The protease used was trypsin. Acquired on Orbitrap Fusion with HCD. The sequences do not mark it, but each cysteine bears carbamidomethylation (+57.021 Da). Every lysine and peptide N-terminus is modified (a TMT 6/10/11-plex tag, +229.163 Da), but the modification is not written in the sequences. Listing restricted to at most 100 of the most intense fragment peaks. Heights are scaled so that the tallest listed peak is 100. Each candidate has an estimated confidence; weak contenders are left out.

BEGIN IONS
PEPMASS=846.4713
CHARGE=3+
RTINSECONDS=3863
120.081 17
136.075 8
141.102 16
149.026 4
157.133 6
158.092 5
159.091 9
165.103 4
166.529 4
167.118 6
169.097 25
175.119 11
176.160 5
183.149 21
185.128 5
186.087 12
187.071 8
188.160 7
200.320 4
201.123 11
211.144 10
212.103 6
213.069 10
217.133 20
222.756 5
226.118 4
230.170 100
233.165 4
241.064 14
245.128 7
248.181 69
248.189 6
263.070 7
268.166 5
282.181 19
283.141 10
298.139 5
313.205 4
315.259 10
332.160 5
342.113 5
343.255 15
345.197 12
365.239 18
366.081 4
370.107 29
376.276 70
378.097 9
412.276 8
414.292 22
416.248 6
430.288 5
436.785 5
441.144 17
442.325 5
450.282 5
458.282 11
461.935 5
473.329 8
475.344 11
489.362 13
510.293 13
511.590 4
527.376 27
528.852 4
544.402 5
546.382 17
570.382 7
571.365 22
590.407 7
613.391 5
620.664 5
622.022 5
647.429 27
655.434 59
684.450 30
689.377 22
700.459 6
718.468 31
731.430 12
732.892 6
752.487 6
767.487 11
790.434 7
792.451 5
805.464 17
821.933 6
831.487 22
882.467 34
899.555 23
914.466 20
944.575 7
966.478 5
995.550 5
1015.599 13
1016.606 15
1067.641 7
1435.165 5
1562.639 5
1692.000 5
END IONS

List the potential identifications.
* DILLM(ox)LSDM(ox)DINAIAGTLK (prob. 99%)

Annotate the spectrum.
230.170 -> whole tag, 376.276 -> y1, 718.468 -> y5, 684.450 -> b4, 647.429 -> y4, 831.487 -> b5, 571.365 -> b3, 489.362 -> y2, 345.197 -> b1, 458.282 -> b2, 767.487 -> b5-CH4SO, 944.575 -> b6, 590.407 -> y3, 700.459 -> y5-H2O, 430.288 -> a2

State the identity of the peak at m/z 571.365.
The peak at m/z 571.365 is b3: the first 3 residues (DIL), charge 1+.

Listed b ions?
b1, b2, b3, b4, b5 and b6.

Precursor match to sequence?
From the calculated m/z, 846.4705, an error of +0.9 ppm follows.